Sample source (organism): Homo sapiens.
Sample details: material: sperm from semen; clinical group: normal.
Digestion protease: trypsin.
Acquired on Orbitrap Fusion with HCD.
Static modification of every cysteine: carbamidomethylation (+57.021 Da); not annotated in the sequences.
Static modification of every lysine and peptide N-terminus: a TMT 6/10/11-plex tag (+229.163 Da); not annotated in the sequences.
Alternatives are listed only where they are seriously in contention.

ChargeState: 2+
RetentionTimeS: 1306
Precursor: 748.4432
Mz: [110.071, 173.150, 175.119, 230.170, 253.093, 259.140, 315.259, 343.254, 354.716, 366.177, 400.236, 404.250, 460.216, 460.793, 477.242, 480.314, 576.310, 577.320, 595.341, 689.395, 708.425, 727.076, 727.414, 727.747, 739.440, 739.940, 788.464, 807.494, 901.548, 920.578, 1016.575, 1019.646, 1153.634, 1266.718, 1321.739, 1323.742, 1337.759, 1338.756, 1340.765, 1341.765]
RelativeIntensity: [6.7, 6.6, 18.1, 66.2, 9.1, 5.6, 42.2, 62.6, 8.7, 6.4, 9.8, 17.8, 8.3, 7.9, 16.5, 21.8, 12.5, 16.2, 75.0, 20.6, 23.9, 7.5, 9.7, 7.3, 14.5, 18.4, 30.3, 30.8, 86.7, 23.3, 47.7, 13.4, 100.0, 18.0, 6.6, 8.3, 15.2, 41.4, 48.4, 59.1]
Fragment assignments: y1 = 175.119, y5 = 477.242, y6 = 576.310, y7 = 689.395, y8 = 788.464, y9 = 901.548, y10 = 1016.575, y11 = 1153.634, y11++ = 577.320, b1 = 343.254, b2 = 480.314, b3 = 595.341, b4 = 708.425, b5 = 807.494, b6 = 920.578, b6++ = 460.793, b7 = 1019.646, y2-NH3 = 259.140, y5-NH3 = 460.216, a1 = 315.259, precursor-H2O++ = 739.440, internal HD = 253.093, internal HDI = 366.177, imm H = 110.071, tag ion = 230.170, precursor-H2O++ 13C = 739.940
Proposed peptide: IHDIVLVGGSTR
Chance of being right: 55%
Also possible: IHDLVLVGGSTR - 45%
I/L variants: identical fragment masses.